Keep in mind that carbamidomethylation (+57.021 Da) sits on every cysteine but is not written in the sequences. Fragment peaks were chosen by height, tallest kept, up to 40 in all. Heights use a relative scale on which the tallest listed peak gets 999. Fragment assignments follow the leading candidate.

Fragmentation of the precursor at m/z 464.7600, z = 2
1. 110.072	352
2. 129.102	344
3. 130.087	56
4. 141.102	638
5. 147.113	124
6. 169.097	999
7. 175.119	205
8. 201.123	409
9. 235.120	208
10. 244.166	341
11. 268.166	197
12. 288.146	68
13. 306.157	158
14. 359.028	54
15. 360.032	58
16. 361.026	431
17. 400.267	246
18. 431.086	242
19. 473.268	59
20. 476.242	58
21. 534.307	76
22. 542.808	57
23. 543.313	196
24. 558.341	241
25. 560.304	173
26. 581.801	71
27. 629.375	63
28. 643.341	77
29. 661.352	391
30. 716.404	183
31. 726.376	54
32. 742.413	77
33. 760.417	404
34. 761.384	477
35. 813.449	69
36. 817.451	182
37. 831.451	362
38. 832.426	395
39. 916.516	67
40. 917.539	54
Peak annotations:
y1-H2O 129.102
y1-NH3 130.087
a2 141.102
y1 147.113
b2 169.097
internal-VT 201.123
y2 244.166
b3 268.166
y5 473.268
y6 560.304
y7-H2O 643.341
y7 661.352
y8-H2O 742.413
y8 760.417
y9-H2O 813.449
y9 831.451
Best candidate: PAVTSAGTPK
Assignment confidence: 0.99
Alternative assignments: none
PTMs: none
Matched intensity: 53%
Backbone bonds with an ion: 7 of 9
Protein: Cyclin-dependent kinase 5 activator 1 (CDK5R1, Q15078)
Residues: 131-140
Taxon: Homo sapiens
Measured neutral mass: 927.505 Da
Order taken from the database: A6-T8

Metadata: In terms of species, the sample is from Homo sapiens. Method used for fragmentation: HCD.